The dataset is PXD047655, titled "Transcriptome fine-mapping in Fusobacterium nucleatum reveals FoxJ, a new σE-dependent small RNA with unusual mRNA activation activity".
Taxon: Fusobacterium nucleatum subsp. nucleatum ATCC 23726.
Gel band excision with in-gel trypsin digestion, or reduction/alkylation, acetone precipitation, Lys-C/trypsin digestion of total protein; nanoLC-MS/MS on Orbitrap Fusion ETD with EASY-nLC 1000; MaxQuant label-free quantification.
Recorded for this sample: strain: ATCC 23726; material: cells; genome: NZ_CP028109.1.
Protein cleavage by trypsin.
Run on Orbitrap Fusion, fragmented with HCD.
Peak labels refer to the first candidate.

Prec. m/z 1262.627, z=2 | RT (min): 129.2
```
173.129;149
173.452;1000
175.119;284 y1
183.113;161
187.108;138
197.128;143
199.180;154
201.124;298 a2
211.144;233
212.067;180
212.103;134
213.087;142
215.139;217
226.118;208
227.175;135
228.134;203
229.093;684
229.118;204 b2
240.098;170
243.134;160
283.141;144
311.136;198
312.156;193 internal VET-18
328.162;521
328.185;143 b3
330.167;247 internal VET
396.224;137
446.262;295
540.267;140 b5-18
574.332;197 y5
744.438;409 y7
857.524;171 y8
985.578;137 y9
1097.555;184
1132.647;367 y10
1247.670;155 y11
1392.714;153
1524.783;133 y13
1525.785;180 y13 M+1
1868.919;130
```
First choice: LDVETVLDDNYDFQIGIANTLR
Match probability: 90%
Other contenders: nothing close
Modified residues: none; Intensity explained: 35%; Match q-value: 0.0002; Source protein: Transketolase, pyridine binding domain protein (tkt2, D5RFZ1); Position in protein: 165-186; Observed mass: 2523.239 Da; Order not fixed by the main ion series: L1-D2, E4-D9, N10-Y11, G16-I17, A18-L21